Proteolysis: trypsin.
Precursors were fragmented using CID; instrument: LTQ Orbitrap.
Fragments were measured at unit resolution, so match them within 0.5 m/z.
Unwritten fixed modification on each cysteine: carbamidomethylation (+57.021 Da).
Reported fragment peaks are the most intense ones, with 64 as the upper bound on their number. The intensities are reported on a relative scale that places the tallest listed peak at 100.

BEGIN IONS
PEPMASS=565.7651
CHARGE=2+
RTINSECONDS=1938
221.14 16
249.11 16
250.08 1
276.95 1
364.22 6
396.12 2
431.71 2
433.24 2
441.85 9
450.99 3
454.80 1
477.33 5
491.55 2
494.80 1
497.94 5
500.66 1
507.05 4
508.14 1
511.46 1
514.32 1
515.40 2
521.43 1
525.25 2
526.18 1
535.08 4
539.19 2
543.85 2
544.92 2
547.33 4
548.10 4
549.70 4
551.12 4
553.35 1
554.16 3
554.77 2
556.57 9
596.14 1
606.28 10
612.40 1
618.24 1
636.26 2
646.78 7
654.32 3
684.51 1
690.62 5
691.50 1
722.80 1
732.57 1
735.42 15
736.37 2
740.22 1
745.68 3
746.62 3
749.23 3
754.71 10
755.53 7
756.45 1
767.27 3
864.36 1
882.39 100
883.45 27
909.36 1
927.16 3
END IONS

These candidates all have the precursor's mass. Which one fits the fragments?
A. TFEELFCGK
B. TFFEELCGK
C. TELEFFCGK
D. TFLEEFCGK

TFFEELCGK, candidate B. Totals of matched b and y ions: 9 for A, 13 for B, 6 for C and 9 for D.

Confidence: almost certain, 99%
Peak assignments: y7 (882.39) | y7+i (883.45) | b2 (249.11) | a2 (221.14) | y6 (735.42) | y5 (606.28) | precursor-H2O²⁺ (556.57) | y7²⁺ (441.85) | y3 (364.22) | y4 (477.33) | b6 (767.27) | b5 (654.32) | b6-H2O (749.23) | b4 (525.25) | y8²⁺ (515.40) | b3 (396.12) | y6+i (736.37)